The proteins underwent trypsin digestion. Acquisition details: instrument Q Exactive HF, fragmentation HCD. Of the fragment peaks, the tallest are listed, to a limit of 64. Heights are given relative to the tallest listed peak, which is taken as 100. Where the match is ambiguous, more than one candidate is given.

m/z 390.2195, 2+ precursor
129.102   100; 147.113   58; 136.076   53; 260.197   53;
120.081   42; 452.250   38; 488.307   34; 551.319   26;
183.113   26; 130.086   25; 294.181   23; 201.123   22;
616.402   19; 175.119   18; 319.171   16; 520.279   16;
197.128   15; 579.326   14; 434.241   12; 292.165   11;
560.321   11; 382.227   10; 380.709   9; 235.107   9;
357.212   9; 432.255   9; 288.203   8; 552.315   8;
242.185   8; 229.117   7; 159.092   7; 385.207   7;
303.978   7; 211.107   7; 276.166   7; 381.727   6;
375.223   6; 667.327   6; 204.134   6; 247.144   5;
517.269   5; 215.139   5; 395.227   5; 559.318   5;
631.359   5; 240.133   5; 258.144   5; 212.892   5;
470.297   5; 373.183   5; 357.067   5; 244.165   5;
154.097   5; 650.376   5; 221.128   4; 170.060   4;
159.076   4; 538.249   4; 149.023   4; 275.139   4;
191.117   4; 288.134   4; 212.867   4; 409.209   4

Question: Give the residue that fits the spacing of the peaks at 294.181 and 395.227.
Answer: The spacing comes out at 101.046. That corresponds to threonine (T), residue mass 101.048.

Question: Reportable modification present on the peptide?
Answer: No modifications to list.

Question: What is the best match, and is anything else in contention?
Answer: {"EVVGTFK": 0.99}

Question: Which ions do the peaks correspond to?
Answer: {"y1": 147.11, "y2": 294.18, "y3": 395.23, "y4": 452.25, "y5": 551.32, "y5²⁺": 276.17, "b2": 229.12, "b4": 385.21, "y1-H2O": 129.10, "y1-NH3": 130.09, "y4-H2O": 434.24, "b2-H2O": 211.11, "a2": 201.12, "a4": 357.21, "internal VGT-H2O": 240.13, "internal VGT": 258.14, "F immonium": 120.08}

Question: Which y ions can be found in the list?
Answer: y1, y2, y3, y4 and y5.